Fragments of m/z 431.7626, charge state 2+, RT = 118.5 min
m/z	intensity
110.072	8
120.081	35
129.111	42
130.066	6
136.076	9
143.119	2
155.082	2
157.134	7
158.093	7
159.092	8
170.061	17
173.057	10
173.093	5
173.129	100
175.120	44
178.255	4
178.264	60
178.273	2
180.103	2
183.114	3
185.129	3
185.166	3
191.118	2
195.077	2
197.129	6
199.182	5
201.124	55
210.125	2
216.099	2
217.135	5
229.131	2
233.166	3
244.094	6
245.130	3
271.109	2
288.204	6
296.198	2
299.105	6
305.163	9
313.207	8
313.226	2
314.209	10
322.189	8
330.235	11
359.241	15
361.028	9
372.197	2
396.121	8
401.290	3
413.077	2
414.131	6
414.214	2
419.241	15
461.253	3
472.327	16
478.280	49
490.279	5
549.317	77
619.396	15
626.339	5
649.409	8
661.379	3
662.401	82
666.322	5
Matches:
1) SLLAGVFR | 0.98
Modifications: none
Molecular formula: C40H67N11O10
Precursor error: +3.9 ppm
Bonds covered: 5 of 7
Protein: DNA ligase (ATP) (RHE_PE00252, Q2K0P3)
Position in protein: 453-460
Observed mass: 861.511 Da
Ions assigned: y1 at 175.120, y2 at 322.189, y4 at 478.280, y5 at 549.317, y6 at 662.401, b2 at 201.124, b3 at 314.209, y1-NH3 at 158.093, y2-NH3 at 305.163, y4-NH3 at 461.253, b2-H2O at 183.114, b3-H2O at 296.198, a2 at 173.129, internal-LA-CO at 157.134, internal-LA at 185.129, F immonium at 120.081

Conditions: Sample organism: Rhizobium etli CFN 42. Sample details: strain: CFN42; material: bacteroids from root nodules; setting: symbiosis with Phaseolus vulgaris; time: 18 days post-inoculation. Cleavage enzyme: trypsin. The measurements used LTQ as the mass spectrometer and HCD for fragmentation.